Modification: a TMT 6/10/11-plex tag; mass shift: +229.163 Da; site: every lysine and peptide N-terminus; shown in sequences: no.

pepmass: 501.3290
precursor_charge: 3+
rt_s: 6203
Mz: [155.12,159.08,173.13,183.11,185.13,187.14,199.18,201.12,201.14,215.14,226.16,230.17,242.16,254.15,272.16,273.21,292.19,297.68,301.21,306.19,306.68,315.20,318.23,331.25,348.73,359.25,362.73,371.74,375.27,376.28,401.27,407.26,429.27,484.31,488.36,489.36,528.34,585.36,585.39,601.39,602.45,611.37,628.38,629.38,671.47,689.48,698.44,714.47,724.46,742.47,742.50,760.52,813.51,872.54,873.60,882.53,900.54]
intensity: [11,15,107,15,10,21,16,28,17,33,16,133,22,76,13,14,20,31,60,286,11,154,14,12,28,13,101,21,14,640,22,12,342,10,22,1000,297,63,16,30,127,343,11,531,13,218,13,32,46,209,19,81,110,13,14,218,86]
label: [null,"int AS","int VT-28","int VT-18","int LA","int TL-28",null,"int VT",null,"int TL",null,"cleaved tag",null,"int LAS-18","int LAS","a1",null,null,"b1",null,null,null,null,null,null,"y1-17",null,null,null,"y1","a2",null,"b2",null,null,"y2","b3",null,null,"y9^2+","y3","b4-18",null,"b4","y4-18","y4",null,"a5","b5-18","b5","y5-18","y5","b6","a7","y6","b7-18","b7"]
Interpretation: AQVTLASILK (near certain)
Formula: C63[13C]8H126N14[15N]2O18
Mass error: +0.4 ppm
Matched intensity: 84%
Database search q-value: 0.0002
Order not shown by the fragments: none

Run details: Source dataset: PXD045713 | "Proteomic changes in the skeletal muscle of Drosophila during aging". The sample comes from Drosophila melanogaster. Proteins were proteolysed with trypsin. Fragmentation: HCD; instrument: Orbitrap Fusion.